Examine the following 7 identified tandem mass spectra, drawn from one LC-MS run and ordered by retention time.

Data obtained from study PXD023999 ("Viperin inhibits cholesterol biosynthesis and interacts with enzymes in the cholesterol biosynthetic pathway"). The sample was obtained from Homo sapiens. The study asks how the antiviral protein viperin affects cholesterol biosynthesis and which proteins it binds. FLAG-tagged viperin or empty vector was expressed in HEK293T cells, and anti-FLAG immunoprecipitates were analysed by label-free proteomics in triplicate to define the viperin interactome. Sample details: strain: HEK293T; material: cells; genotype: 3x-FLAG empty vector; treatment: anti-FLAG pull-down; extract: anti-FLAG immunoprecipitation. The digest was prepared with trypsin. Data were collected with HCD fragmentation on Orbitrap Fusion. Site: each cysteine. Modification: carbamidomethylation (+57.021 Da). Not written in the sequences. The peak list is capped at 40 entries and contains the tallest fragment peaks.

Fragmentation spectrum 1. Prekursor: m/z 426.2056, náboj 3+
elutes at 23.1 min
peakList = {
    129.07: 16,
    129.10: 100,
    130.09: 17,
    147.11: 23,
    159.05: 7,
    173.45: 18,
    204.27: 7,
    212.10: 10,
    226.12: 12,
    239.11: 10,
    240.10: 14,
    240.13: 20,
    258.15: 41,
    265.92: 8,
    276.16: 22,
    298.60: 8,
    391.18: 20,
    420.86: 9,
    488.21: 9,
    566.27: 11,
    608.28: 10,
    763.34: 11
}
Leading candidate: QQEKEDKDEK (confidence 0.90)
Modified residues: none
Precursor mass error: +0.5 ppm
Source protein: Proteasome activator complex subunit 1 (PSME1, Q06323)
Peak labels:
- y1-H2O, 129.10
- y2-H2O, 258.15
- y1, 147.11
- y2, 276.16
- y3, 391.18
- y1-NH3, 130.09
- b2-NH3, 240.10
- y6, 763.34
- y9-NH3++, 566.27
- b2-H2O, 239.11

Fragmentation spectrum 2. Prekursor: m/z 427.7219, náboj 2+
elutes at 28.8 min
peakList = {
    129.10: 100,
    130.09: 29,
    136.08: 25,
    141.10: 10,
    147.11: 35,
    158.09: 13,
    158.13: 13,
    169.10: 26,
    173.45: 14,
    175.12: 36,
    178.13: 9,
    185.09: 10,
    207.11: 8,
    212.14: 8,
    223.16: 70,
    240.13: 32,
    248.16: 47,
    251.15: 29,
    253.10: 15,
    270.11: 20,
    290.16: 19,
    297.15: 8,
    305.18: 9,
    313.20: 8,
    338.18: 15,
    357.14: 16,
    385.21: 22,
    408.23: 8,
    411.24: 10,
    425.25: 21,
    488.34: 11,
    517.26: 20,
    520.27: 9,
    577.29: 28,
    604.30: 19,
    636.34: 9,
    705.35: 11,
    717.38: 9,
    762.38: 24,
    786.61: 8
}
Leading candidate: HISPGDTK (confidence 0.99)
Modified residues: none
Precursor mass error: -0.2 ppm
Source protein: DNA-directed RNA polymerase II subunit RPB1 (POLR2A, P24928)
Peak labels:
- y1-H2O, 129.10
- a2, 223.16
- y2, 248.16
- y1, 147.11
- y1-NH3, 130.09
- b2, 251.15
- y5, 517.26
- internal PGD, 270.11
- y6, 604.30
- internal SPGD, 357.14
- b3, 338.18
- y7, 717.38

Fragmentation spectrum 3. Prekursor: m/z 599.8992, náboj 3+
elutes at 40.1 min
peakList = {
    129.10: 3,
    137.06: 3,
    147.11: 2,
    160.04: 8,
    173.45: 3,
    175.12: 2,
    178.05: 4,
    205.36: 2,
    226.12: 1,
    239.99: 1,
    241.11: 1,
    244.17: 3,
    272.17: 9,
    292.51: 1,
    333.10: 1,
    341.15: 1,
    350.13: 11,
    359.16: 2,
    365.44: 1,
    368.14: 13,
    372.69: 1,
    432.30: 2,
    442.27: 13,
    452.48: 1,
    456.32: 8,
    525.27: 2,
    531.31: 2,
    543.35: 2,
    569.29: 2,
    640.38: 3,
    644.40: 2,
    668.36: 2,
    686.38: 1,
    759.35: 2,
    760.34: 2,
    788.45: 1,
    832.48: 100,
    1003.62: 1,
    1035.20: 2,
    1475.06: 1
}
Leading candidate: KDDGDSM[Oxidation]CGGPGMSDPR (confidence 0.85)
Modified residues: oxidation on M7
Precursor mass error: -0.3 ppm
Source protein: CLIP-associating protein 2 (CLASP2, O75122)
Peak labels:
- y2, 272.17
- y1, 175.12
- b3, 359.16
- y7, 759.35
- b3-H2O, 341.15
- b2-H2O, 226.12

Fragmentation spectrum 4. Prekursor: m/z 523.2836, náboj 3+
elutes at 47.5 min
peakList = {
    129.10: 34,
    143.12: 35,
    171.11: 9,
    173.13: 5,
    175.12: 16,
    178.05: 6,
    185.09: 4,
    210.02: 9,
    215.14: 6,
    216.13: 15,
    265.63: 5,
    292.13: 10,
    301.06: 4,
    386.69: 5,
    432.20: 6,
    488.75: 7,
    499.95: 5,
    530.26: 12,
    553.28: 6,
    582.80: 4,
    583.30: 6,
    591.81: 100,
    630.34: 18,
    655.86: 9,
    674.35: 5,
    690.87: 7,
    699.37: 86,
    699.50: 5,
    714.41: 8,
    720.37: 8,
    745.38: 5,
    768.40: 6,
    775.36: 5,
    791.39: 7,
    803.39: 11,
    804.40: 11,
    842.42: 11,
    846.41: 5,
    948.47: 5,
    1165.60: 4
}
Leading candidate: AVSKPSRPDMNPIR (confidence 0.99)
Modified residues: none
Precursor mass error: -0.7 ppm
Source protein: Cap-specific mRNA (nucleoside-2'-O-)-methyltransferase 1 (CMTR1, Q8N1G2)
Peak labels:
- y10++, 591.81
- y12++, 699.37
- a2, 143.12
- y5, 630.34
- y1, 175.12
- internal SK, 216.13
- y7, 842.42
- y11++, 655.86
- b2, 171.11
- b11-H2O++, 583.30
- internal PSRPD, 553.28
- y6, 745.38
- internal PS, 185.09
- y10-H2O++, 582.80

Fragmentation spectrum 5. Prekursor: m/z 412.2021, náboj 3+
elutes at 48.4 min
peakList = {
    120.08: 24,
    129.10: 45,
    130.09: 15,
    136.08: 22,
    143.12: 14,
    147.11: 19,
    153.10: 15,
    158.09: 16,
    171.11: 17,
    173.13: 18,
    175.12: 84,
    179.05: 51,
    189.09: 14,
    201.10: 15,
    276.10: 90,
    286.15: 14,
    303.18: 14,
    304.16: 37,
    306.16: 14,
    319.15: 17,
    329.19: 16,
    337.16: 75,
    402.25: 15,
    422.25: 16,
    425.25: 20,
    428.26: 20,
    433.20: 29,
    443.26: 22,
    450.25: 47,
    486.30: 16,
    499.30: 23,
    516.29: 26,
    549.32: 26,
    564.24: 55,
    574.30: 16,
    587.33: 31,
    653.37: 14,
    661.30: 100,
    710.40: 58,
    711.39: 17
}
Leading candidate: KLNSMPMEER (confidence 0.99)
Modified residues: none
Precursor mass error: -0.1 ppm
Source protein: Protein SDA1 homolog (SDAD1, Q9NVU7)
Peak labels:
- y5, 661.30
- y1, 175.12
- y4, 564.24
- y2, 304.16
- y3, 433.20
- b4, 443.26
- b4-H2O, 425.25
- b5, 574.30
- y1-NH3, 158.09
- y2-H2O, 286.15

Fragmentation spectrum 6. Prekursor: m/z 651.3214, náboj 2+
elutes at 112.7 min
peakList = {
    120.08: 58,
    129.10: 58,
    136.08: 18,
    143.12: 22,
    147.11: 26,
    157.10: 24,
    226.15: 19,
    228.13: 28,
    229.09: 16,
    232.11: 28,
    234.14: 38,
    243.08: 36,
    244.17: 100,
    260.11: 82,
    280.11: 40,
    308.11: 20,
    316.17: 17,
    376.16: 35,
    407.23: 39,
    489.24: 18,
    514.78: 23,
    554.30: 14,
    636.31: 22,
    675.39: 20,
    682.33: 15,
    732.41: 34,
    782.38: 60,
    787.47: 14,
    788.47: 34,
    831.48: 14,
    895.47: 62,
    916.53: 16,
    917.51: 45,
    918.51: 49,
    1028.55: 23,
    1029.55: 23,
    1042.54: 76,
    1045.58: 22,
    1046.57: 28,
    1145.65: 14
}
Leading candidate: VCFLLFESMR (confidence 0.90)
Modified residues: only the fixed ones
Precursor mass error: -2.0 ppm
Source protein: Golgi-specific brefeldin A-resistance guanine nucleotide exchange factor 1 (GBF1, Q92538)
Peak labels:
- b2, 260.11
- y8, 1042.54
- y7, 895.47
- y6, 782.38
- immonium F, 120.08
- y3-NH3, 376.16
- a2, 232.11

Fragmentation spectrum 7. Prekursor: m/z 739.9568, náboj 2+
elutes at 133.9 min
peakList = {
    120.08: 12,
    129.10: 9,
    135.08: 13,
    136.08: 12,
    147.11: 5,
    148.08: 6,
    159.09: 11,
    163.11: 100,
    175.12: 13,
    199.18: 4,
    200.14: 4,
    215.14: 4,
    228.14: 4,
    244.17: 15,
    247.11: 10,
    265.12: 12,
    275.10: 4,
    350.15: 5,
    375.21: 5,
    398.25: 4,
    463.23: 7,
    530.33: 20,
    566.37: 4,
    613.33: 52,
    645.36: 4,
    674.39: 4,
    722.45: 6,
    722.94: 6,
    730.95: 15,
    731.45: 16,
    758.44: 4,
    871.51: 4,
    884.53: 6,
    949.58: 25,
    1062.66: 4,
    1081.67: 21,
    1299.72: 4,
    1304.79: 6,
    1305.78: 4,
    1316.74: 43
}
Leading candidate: QLRPLLLDLLER (confidence 0.99)
Modified residues: none
Precursor mass error: +0.7 ppm
Source protein: Midasin (MDN1, Q9NU22)
Peak labels:
- b8, 949.58
- y9, 1081.67
- y4, 530.33
- parent-NH3++, 731.45
- parent-H2O++, 730.95
- y1, 175.12
- b11, 1304.79
- b9, 1062.66
- b3, 398.25
- y6, 758.44
- y5, 645.36